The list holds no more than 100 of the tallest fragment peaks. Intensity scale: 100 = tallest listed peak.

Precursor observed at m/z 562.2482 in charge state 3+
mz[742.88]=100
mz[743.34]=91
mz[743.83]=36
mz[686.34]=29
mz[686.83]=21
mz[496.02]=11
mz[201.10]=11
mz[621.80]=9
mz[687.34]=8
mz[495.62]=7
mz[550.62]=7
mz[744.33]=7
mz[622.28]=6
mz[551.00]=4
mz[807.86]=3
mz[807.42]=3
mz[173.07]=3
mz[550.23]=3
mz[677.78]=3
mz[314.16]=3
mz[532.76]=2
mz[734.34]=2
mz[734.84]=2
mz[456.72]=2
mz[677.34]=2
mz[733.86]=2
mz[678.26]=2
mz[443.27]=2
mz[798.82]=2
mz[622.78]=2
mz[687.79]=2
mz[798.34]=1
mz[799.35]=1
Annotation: 173.07 is a2+; 201.10 is b2+; 314.16 is b3+; 456.72 is y7++; 496.02 is y12+++; 621.80 is y10++; 677.34 is y11-H2O++; 686.34 is y11++; 742.88 is y12++
Rank 1: AEIENTDSDYDREK
Est. probability: 90%
Modified residues: none
Elemental formula: C68H105N19O31
Calculated monoisotopic mass: 1683.7224 Da
Precursor error: +0.2 ppm
Backbone bonds with an ion: 4 of 13
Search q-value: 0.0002
Protein's organism: Bifidobacterium longum
Measured neutral mass: 1683.723 Da

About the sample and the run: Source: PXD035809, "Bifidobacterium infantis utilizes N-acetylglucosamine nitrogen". Species in the dataset: Bifidobacterium longum subsp. infantis and Bifidobacterium longum subsp. infantis ATCC 15697 = JCM 1222 = DSM 20088. Sample conditions: strain: ATCC 15697 (UMA 272); material: cells; medium: modified MRS with L-cysteine 0.03% only; time: mid-exponential phase. The enzyme used for digestion was trypsin. Data acquired on Orbitrap Fusion. MS2 resolution: low (0.5 m/z tolerance).